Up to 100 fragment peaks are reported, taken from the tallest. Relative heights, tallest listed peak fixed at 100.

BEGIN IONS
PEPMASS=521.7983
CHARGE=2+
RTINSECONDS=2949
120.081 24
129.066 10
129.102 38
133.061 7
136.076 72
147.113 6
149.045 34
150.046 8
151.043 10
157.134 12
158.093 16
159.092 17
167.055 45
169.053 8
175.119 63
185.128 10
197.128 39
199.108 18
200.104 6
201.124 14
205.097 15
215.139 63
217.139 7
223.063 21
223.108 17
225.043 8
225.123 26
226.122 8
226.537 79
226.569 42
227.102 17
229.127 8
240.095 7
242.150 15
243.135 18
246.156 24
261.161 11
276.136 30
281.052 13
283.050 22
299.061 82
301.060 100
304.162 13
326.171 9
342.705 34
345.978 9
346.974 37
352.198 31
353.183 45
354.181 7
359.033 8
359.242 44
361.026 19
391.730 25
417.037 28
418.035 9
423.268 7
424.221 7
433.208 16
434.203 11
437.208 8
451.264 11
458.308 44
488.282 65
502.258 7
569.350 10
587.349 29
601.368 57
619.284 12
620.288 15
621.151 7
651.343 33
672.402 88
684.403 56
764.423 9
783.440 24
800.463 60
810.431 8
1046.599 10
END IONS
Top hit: ELQAIELAR, probability 99%
Monoisotopic mass: 1041.5819 Da; Intensity explained: 32%; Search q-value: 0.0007; From protein: Calcofluor white hypersensitive protein (FOMPIDRAFT_1128153, S8E2U4); Location: 851-859; Neutral mass: 1041.582 Da
Ion assignments: [(158.093, "y1-NH3"), (175.119, "y1"), (215.139, "a2"), (225.123, "b2-H2O"), (229.127, "y2-NH3"), (243.135, "b2"), (246.156, "y2"), (353.183, "b3-H2O"), (359.242, "y3"), (391.730, "y7-H2O++"), (424.221, "b4-H2O"), (488.282, "y4"), (601.368, "y5"), (672.402, "y6"), (783.440, "y7-NH3"), (800.463, "y7")]

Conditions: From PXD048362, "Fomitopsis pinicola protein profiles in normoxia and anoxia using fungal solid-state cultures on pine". Taxon: Fomitopsis pinicola. Digestion: trypsin. Instrument: Orbitrap Exploris 480.